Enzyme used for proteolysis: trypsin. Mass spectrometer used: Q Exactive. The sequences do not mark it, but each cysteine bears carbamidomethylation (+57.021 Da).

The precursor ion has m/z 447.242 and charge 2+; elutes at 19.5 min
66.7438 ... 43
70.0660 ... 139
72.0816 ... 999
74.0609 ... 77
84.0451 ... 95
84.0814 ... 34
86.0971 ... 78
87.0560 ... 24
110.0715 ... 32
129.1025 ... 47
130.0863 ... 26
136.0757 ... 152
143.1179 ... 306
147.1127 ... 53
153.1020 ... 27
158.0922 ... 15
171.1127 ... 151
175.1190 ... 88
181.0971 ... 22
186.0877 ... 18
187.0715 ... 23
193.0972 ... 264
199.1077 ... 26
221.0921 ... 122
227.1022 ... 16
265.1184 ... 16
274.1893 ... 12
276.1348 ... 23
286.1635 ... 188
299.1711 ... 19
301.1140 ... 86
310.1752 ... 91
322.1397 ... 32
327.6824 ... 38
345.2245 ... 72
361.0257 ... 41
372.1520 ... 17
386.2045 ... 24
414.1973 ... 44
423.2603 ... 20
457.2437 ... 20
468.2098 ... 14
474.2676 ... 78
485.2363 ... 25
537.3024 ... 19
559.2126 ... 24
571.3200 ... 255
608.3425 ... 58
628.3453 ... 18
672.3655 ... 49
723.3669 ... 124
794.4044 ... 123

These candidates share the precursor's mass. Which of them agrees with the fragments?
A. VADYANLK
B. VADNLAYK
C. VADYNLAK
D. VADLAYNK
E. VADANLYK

Final answer: E, VADANLYK. How many b and y ions does each candidate match? 5 for A, 6 for B, 5 for C, 5 for D and 8 for E.

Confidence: 0.99
Fragment matches:
- 72.08: immonium V
- 143.12: a2
- 136.08: immonium Y
- 171.11: b2
- 723.37: y6
- 794.40: y7
- 310.18: y2
- 301.11: internal DAN
- 86.10: immonium L/I
- 608.34: y5
- 147.11: y1
- 129.10: y1-H2O
- 414.20: internal DANL
- 84.08: immonium K-NH3
- 153.10: b2-H2O
- 130.09: y1-NH3
- 87.06: immonium N
- 187.07: internal AD
- 423.26: y3
- 537.30: y4
- 299.17: internal ANL
- 186.09: internal AN
- 372.15: internal ADAN
- 158.09: internal AN-CO
Further peaks fit a co-eluting peptide: GYTPEAVR (2+), giving y1 175.12, b2 221.09, y2 274.19, b3 322.14, y3 345.22, y4 474.27, y5 571.32, y6 672.37